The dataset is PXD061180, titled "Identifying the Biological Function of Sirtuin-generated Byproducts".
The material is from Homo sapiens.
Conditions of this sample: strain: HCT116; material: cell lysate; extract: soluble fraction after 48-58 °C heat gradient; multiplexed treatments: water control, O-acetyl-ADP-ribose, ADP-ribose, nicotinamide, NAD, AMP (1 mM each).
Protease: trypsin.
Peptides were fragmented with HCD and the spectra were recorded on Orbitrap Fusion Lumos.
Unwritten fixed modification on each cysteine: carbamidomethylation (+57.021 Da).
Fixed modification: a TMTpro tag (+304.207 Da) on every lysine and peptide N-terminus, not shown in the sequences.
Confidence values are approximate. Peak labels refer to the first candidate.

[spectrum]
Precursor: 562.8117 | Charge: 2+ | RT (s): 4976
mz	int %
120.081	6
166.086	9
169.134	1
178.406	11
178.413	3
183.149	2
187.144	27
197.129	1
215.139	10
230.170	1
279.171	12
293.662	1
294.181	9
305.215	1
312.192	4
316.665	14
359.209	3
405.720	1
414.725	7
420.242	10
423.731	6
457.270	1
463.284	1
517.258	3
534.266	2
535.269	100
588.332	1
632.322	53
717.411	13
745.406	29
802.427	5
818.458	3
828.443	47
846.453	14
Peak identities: 166.09 (y1 +F), 279.17 (y2 +L), 420.24 (b1 +D), 535.27 (b2 +D), 632.32 (b3 +P), 745.41 (b4 +I), 846.45 (b5 +T), 517.26 (b2-H2O), 828.44 (b5-H2O), 717.41 (a4), 818.46 (a5), 187.14 (IT-CO internal), 197.13 (IT-H2O internal), 215.14 (IT internal), 294.18 (PIT-H2O internal), 312.19 (PIT internal), 120.08 (immonium F), 305.22 (tag ion)
Suggested sequence: DDPITLF
Confidence: 99%
Molecular formula: C46[13C]7H82N8[15N]2O16
Intensity explained: 85%
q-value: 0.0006
From protein: Neutral alpha-glucosidase AB (GANAB, Q14697)
Measured neutral mass: 1123.609 Da